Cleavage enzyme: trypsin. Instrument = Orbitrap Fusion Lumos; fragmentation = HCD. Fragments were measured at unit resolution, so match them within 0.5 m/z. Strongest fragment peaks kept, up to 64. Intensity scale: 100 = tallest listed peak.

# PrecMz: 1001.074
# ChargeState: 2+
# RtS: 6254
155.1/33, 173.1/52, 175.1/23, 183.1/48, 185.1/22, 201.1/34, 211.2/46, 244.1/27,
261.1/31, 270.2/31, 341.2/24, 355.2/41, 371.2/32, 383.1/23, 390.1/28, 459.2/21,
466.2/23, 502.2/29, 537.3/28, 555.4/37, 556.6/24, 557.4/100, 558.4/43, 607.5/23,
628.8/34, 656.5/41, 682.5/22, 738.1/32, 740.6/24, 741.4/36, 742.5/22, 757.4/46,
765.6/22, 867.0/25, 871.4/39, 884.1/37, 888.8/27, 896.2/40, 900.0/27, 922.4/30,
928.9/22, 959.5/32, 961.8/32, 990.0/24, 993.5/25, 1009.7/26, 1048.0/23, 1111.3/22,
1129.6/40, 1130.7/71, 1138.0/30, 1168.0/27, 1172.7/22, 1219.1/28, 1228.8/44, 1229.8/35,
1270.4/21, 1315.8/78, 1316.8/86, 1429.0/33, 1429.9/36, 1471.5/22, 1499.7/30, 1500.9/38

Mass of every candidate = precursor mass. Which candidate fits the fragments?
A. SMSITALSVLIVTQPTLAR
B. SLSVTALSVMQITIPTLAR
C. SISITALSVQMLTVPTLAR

Option C: SISITALSVQMLTVPTLAR. The counts of b and y ions that match are 6 for A, 6 for B and 11 for C.

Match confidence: 99%
Ions assigned: a2 at 173.1 | y1 at 175.1 | b2-H2O at 183.1 | b2 at 201.1 | b3-H2O at 270.2 | y3-H2O at 341.2 | b4-H2O at 383.1 | b5 at 502.2 | b6-H2O at 555.4 | y5 at 557.4 | y5 isotope at 558.4 | y6 at 656.5 | y7-NH3 at 740.6 | y7 at 757.4 | y10 at 1129.6 | y11 at 1228.8 | y11 isotope at 1229.8 | y12 at 1315.8 | y13 at 1429.0 | y13 isotope at 1429.9 | y14 at 1499.7